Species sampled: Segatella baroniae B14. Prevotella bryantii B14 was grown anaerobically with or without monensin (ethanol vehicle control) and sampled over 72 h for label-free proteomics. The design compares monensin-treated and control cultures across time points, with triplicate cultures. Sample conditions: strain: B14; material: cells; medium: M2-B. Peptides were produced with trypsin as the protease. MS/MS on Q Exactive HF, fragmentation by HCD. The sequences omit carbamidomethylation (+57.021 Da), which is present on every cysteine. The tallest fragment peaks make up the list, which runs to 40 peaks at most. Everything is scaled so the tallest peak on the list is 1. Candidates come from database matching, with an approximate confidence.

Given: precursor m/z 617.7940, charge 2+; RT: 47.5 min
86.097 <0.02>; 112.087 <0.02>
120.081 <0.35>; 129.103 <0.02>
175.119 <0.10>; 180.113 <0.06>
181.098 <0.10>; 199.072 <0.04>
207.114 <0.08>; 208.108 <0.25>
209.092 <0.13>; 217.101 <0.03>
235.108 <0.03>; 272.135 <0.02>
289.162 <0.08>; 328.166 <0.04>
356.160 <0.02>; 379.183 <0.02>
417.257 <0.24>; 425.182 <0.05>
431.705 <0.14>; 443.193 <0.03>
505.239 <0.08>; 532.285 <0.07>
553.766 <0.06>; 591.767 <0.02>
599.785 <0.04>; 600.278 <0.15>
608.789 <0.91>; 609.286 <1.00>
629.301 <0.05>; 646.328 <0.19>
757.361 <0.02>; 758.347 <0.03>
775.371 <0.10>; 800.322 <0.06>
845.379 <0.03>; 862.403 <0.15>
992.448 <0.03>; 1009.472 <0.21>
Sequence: QPFSENDKNR (0.99)
PTMs: none | Error: -0.3 ppm | Matched intensity: 89% | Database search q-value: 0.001 | From protein: Major outer membrane protein OmpA (PBR_1963, D8DWD3) | Species: Segatella baroniae | Neutral mass: 1233.573 Da | Specificity: one end was not made by the enzyme
Fragment annotation: {"175.119": "y1 +R", "289.162": "y2 +N", "417.257": "y3 +K", "532.285": "y4 +D", "646.328": "y5 +N", "775.371": "y6 +E", "862.403": "y7 +S", "431.705": "y7²⁺", "1009.472": "y8 +F", "505.239": "y8²⁺", "553.766": "y9²⁺ +P", "272.135": "y2-NH3", "629.301": "y5-NH3", "757.361": "y6-H2O", "758.347": "y6-NH3", "379.183": "y6-H2O²⁺", "845.379": "y7-NH3", "992.448": "y8-NH3", "208.108": "b2-H2O", "209.092": "b2-NH3", "356.160": "b3-NH3", "443.193": "b4-NH3", "800.322": "b7-H2O", "608.789": "p-H2O²⁺", "609.286": "p-NH3²⁺", "207.114": "int FS-CO", "235.108": "int FS", "112.087": "imm(R-NH3)", "120.081": "imm(F)"}